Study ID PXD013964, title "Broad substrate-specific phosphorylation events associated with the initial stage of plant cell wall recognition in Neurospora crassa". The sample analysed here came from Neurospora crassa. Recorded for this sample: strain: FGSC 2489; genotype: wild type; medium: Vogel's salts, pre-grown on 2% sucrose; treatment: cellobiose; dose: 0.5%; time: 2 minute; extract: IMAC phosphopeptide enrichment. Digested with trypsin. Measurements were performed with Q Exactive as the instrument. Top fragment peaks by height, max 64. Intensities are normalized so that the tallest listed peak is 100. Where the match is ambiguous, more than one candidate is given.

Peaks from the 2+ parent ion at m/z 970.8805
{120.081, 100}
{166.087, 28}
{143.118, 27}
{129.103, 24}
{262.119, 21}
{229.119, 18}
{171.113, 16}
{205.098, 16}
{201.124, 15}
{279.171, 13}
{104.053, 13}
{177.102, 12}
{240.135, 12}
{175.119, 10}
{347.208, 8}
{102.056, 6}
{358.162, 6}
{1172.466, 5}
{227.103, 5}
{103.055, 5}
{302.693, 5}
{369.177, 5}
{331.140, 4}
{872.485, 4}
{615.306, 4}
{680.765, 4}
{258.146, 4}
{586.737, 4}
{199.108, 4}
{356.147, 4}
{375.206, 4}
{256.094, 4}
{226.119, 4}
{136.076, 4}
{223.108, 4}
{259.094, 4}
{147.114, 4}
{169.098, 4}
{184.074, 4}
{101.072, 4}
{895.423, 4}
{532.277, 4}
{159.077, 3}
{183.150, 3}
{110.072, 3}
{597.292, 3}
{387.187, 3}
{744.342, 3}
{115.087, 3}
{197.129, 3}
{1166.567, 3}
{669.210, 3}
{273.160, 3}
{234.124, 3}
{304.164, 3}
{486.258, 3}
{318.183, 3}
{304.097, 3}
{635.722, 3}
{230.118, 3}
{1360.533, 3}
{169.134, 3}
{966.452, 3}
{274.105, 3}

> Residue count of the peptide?
16 residues long.

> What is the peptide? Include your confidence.
VEEKEES[Phospho]DEDMGFGLF
Assignment confidence: very strong, 99%

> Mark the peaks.
166.087 y1, 279.171 y2, 229.119 b2, 358.162 b3, 486.258 b4, 615.306 b5, 744.342 b6, 635.722 b10²⁺, 318.183 y3-H2O, 597.292 b5-H2O, 1172.466 b10-H3PO4, 586.737 b10-H3PO4²⁺, 1360.533 b12-H3PO4, 680.765 b12-H3PO4²⁺, 201.124 a2, 143.118 internal-GL-CO, 171.113 internal-GL, 177.102 internal-GF-CO, 205.098 internal-GF, 240.135 internal-EK-H2O, 258.146 internal-EK, 259.094 internal-EE, 262.119 internal-GFG, 304.097 internal-DMG, 369.177 internal-EEK-H2O, 375.206 internal-GFGL, 387.187 internal-EEK, 102.056 immonium E, 104.053 immonium M, 120.081 immonium F

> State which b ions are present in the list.
b2, b3, b4, b5, b6 and b10.

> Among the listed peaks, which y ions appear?
y1 and y2.

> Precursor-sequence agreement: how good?
Referenced to the computed m/z of 970.8790, the error is +1.5 ppm.